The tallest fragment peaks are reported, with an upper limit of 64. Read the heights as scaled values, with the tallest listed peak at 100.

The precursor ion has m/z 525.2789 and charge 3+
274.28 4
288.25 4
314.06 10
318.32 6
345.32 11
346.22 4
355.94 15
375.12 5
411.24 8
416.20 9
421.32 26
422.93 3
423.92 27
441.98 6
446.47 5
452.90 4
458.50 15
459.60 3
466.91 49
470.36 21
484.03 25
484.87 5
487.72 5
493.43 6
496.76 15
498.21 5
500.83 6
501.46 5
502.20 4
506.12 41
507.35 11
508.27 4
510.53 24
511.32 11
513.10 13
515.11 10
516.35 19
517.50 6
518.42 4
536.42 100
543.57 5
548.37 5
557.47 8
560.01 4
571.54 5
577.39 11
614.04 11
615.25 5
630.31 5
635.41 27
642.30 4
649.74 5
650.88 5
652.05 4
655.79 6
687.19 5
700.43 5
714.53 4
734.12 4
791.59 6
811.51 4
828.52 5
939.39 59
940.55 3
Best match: LPSLLN[+0.9840]GDQVDFVR
How sure: favoured
Explained peaks: y2 = 274.28 | b4 = 411.24 | y3 = 421.32 | b9++ = 470.36 | y4 = 536.42 | b11++ = 577.39 | y5 = 635.41 | b8 = 811.51 | b9 = 939.39 | b9 13C = 940.55

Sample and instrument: The study covers Bathymodiolus thermophilus and Bathymodiolus azoricus. Sample conditions: material: gill tissue. Digestion was done with trypsin. Fragment m/z values are accurate only to about 0.5.